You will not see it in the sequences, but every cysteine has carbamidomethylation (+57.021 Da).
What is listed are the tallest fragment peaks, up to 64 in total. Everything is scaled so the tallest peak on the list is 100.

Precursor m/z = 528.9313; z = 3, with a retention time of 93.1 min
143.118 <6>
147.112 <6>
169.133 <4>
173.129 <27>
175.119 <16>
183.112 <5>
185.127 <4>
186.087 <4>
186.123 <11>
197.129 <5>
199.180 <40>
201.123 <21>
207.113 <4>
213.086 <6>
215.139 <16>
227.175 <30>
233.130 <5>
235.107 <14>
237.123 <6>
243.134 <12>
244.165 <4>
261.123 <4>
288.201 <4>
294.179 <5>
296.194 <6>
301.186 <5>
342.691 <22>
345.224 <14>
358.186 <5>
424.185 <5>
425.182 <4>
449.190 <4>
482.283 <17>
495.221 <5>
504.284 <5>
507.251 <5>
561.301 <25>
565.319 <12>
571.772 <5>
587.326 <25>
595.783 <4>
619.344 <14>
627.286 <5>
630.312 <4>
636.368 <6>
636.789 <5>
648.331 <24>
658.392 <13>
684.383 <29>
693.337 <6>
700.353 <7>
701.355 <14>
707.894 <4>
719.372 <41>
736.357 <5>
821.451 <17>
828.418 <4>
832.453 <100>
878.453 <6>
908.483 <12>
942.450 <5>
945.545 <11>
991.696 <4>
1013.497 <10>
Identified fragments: {"173.13": "a2", "175.12": "y1", "183.11": "b2-H2O", "201.12": "b2", "233.13": "y4-NH3++", "288.20": "y2", "296.19": "b3-H2O", "345.22": "y3", "482.28": "y4", "507.25": "y9++", "565.32": "y5-CH4SO", "571.77": "y10++", "627.29": "y11-H2O++", "700.35": "y6", "736.36": "y13++", "828.42": "y7", "878.45": "y8-CH4SO", "942.45": "y8", "1013.50": "y9"}
Interpretation: LSLEEANQAM[Oxidation]HGLR
Estimated confidence: 0.99
Chemical formula: C65H109N21O23S; Monoisotopic mass: 1583.7726 Da; Matched intensity: 23%; Bond coverage: 11 of 13; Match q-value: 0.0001; Protein: Pyruvate dehydrogenase E1 component (B9G79_16325, A0A1Z3NC53); Precursor neutral mass: 1583.772 Da
Probable second peptide in the scan: LLLASPYGPK (2+, m/z 529.82): y1 147.11, b2 227.18, y2 244.17, y3 301.19, y5 561.30, y6 648.33, y7 719.37, y8 832.45, y9 945.55

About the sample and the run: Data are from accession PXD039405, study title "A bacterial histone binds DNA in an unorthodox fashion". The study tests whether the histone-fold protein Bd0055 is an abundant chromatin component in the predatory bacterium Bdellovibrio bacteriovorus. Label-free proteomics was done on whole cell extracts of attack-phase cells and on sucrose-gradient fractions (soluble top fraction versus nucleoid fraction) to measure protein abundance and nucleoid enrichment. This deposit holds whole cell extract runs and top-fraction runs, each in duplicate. The sample: organism: Bdellovibrio bacteriovorus; material: cells; extract: whole cell extract; method: Q Exactive, HCD, 120 min gradient. Proteins were subjected to digestion with trypsin. Fragmentation was carried out by HCD.